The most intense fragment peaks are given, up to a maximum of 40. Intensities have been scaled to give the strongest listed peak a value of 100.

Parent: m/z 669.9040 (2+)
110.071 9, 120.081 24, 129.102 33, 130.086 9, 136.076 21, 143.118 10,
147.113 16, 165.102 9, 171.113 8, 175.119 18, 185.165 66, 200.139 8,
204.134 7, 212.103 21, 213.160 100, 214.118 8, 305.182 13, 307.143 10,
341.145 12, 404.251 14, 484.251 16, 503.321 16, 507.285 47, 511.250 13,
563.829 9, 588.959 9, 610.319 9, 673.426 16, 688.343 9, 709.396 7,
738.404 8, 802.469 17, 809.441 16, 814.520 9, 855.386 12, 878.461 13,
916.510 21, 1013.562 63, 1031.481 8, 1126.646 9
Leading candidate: VLLPNEGIVVGTK [high]
Mods: none | Chemical formula: C61H107N15O18 | Monoisotopic mass: 1337.7919 Da | Precursor error: +1.2 ppm | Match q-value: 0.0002 | Protein: Oxysterol-binding protein (GEV33_002223, A0A8J6LG72) | Residues: 938-950 | Organism: Tenebrio molitor | Order not shown by the fragments: V1-L2, G7-I8, G11-T12
Assignments: 147.113 [y(1)], 305.182 [y(3)], 404.251 [y(4)], 503.321 [y(5)], 673.426 [y(7)], 802.469 [y(8)], 916.510 [y(9)], 1013.562 [y(10)], 507.285 [y(10) 2+], 1126.646 [y(11)], 563.829 [y(11) 2+], 213.160 [b(2)], 129.102 [y(1)-H2O], 130.086 [y(1)-NH3], 185.165 [a(2)], 143.118 [internal GI-CO], 171.113 [internal GI], 212.103 [internal PN], 341.145 [internal PNE], 511.250 [internal PNEGI], 610.319 [internal PNEGIV]

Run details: Species sampled: Tenebrio molitor. Recorded for this sample: material: ovary; time: 1 days post-eclosion. Proteolysis: trypsin. Acquired on Q Exactive HF with HCD.